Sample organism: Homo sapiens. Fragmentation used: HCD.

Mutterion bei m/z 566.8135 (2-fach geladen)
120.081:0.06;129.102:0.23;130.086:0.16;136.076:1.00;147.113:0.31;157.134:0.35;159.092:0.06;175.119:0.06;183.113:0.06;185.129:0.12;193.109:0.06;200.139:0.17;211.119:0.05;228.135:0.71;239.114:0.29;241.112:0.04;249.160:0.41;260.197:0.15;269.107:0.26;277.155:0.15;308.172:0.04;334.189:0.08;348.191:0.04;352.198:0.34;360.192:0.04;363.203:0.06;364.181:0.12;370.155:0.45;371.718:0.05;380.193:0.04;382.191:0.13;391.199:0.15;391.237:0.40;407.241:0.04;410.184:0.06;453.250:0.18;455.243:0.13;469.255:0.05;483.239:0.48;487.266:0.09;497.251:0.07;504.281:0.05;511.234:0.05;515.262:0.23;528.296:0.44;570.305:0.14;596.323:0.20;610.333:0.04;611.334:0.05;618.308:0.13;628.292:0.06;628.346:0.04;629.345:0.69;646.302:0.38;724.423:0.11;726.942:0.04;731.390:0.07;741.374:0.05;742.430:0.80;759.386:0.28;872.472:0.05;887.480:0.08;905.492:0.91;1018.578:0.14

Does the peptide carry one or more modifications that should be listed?
Yes. Modification(s): carbamylation on the N-terminus.

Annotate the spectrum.
y1 at 147.113, y2 at 260.197, y3 at 391.237, y4 at 528.296, y5 at 629.345, y6 at 742.430, y6^2+ at 371.718, y7 at 905.492, y7^2+ at 453.250, y8 at 1018.578, b2 at 228.135, b3 at 391.199, b4 at 504.281, y1-18 at 129.102, y1-17 at 130.086, y5-18 at 611.334, y6-18 at 724.423, y7-18 at 887.480, a2 at 200.139, a3 at 363.203, int(TH-28) at 211.119, int(TH) at 239.114, int(HM-28) at 241.112, int(LY-28) at 249.160, int(HM) at 269.107, int(LY) at 277.155, int(LTH-18) at 334.189, int(LTH) at 352.198, int(THM) at 370.155, int(HML) at 382.191, int(LTHM) at 483.239, int(YLTH) at 515.262, immonium Y at 136.076

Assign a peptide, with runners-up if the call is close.
[Carbamyl]-ALYLTHMLK
Confidence: 0.99

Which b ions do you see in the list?
b2, b3 and b4.

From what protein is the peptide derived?
Cysteine--tRNA ligase, cytoplasmic (CARS1, P49589), residues 548 to 556.